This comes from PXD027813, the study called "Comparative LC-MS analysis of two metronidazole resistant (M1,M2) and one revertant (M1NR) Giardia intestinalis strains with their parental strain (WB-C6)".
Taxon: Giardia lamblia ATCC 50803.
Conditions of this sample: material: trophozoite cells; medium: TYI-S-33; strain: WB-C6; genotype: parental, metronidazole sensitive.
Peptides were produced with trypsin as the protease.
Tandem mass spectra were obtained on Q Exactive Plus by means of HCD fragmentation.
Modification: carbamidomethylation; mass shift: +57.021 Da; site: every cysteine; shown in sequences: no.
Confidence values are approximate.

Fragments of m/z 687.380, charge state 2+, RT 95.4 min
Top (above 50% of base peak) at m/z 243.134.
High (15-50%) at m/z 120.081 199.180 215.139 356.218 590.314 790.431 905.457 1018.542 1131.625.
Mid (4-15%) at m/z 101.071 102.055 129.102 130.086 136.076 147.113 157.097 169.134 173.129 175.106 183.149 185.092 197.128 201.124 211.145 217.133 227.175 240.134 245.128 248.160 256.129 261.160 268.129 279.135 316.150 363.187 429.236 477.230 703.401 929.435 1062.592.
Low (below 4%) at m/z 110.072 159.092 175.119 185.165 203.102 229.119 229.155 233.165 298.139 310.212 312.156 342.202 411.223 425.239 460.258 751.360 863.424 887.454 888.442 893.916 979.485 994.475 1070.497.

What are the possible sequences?
LELIDSILNDTK
Reliability: 99%

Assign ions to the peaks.
147.113: y1 | 248.160: y2 | 363.187: y3 | 477.230: y4 | 590.314: y5 | 703.401: y6 | 790.431: y7 | 905.457: y8 | 1018.542: y9 | 1131.625: y10 | 243.134: b2 | 356.218: b3 | 129.102: y1-H2O | 130.086: y1-NH3 | 887.454: y8-H2O | 215.139: a2 | 173.129: int SI-CO | 199.180: int LI-CO | 201.124: int SI | 227.175: int LI | 229.119: int ID | 298.139: int IDS-H2O | 316.150: int IDS | 342.202: int LID | 429.236: int LIDS | 102.055: imm. E

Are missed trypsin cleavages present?
Missed cleavages: none.

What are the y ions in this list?
y1, y2, y3, y4, y5, y6, y7, y8, y9 and y10.

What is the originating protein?
Ubiquitin carboxyl-terminal hydrolase (GL50803_0014460, A8BBI7, Giardia intestinalis), residues 569 to 580.